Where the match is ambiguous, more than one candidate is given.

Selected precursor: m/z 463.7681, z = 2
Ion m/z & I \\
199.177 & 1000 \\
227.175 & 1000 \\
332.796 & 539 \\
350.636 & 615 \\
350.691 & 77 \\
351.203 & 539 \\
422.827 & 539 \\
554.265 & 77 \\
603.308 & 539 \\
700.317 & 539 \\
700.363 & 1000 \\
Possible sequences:
1. LLPDDVVR [65%]
2. something else [35%]
Neutral mass: 925.522 Da
Labelled peaks: 603.308 is y_5; 700.363 is y_6; 350.691 is y_6(2+); 227.175 is b_2; 199.177 is a_2

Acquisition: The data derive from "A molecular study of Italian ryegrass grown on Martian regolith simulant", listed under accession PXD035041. This sample is of Lolium multiflorum origin. Conditions of this sample: material: root. Digestion of the proteins employed trypsin. Data were collected on TripleTOF 6600.